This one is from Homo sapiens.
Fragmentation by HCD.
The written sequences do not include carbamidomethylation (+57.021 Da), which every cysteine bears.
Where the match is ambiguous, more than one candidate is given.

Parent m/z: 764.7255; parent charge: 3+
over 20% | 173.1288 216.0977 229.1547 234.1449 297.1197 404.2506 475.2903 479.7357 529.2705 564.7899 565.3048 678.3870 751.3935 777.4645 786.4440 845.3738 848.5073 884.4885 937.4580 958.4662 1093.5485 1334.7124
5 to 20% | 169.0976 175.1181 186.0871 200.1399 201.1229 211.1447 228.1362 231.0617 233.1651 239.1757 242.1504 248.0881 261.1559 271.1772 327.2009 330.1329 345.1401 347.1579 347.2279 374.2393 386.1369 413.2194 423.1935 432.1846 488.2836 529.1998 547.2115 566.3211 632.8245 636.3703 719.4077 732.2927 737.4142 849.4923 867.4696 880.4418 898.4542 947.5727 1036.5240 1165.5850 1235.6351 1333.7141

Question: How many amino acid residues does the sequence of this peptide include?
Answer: It contains 23 residues.

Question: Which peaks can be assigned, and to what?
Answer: 216.0977 -> b2; 228.1362 -> int. AGV; 234.1449 -> y2; 242.1504 -> int. VAA; 347.2279 -> y3; 404.2506 -> y4; 475.2903 -> y5; 732.2927 -> b7; 751.3935 -> y7; 845.3738 -> b8; 880.4418 -> y8; 937.4580 -> y9; 958.4662 -> b9; 1036.5240 -> y10; 1093.5485 -> y11; 1235.6351 -> y13; 1334.7124 -> y14

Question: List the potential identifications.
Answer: SQADCAVLIVAAGVGEFEAGISK
P(correct): 0.99